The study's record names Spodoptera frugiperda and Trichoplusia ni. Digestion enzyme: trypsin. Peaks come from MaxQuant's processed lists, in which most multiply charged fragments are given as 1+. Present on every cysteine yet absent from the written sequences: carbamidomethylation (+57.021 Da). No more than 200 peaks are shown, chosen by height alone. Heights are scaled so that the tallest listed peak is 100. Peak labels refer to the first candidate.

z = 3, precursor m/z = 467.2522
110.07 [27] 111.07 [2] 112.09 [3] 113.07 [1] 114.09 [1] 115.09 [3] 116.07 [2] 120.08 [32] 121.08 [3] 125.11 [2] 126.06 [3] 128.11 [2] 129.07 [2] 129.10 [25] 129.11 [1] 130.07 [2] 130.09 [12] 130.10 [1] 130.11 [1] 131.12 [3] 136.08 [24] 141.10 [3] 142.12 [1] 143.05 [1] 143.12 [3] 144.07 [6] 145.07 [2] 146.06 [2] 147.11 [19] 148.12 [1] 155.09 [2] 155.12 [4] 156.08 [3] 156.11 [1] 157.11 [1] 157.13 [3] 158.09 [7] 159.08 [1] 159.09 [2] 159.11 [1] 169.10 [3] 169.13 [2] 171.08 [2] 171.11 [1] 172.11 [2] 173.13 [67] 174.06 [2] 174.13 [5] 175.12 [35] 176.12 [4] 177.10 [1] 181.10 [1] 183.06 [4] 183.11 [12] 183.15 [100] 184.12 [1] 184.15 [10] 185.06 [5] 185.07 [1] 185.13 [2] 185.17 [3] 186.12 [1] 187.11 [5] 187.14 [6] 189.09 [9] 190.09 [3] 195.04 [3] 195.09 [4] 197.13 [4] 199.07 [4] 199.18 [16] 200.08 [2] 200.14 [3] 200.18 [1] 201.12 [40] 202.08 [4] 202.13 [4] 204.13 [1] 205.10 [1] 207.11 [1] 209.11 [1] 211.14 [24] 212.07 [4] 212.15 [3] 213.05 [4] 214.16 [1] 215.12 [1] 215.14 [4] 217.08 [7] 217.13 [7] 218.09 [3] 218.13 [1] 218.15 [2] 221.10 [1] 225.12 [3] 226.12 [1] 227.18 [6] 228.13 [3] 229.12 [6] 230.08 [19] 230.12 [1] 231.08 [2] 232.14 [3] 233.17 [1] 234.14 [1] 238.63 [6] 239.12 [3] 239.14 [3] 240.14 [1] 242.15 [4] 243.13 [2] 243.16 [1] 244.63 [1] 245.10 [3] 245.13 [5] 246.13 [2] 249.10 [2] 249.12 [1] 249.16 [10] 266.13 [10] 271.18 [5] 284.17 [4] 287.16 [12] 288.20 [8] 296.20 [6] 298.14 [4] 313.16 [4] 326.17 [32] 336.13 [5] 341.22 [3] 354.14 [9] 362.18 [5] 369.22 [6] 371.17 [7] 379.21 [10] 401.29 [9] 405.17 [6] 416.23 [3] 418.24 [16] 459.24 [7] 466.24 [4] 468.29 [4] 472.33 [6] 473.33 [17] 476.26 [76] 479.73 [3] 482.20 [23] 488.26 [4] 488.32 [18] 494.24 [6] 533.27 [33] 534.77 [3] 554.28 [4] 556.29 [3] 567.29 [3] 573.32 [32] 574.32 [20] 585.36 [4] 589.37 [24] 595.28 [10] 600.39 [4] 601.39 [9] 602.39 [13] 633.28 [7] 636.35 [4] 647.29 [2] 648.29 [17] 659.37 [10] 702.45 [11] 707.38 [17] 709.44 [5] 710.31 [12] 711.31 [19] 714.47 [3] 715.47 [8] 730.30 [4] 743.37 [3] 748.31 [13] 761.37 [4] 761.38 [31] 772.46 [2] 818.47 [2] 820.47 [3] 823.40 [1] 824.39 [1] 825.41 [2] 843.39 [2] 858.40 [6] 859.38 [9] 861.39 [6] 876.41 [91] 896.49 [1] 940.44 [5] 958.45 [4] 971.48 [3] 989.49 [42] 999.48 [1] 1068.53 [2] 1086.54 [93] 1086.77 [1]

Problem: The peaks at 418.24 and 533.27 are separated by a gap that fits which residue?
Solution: The distance between the peaks is 115.03, which fits the residue mass of aspartate (D), 115.03.

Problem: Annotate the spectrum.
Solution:
| m/z | ion |
|---|---|
| 147.11 | y1 |
| 418.24 | y3 |
| 533.27 | y4 |
| 648.29 | y5 |
| 761.38 | y6 |
| 876.41 | y7 |
| 989.49 | y8 |
| 1086.54 | y9 |
| 201.12 | b2 |
| 129.10 | y1-H2O |
| 130.09 | y1-NH3 |
| 743.37 | y6-H2O |
| 858.40 | y7-H2O |
| 859.38 | y7-NH3 |
| 971.48 | y8-H2O |
| 1068.53 | y9-H2O |
| 534.77 | y9-H2O²⁺ |
| 183.11 | b2-H2O |
| 296.20 | b3-H2O |
| 173.13 | a2 |
| 326.17 | internal PID |
| 554.28 | internal PIDLN[+0.9840] |
| 112.09 | immonium R-NH3 |
| 129.11 | immonium R |
| 148.12 | y1+i |
| 174.13 | a2+i |
| 184.12 | b2-H2O+i |
| 202.13 | b2+i |

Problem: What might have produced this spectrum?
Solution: ISIPIDLN[+0.9840]DRDK, 0.99

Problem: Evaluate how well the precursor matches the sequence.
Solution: Taking 467.2524 as the calculated m/z, the error equals -0.5 ppm.

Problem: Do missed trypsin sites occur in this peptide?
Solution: 1, on the C-terminal side of R10.

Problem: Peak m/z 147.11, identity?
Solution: The peak at m/z 147.11 is y1: the last residue (K), charge 1+.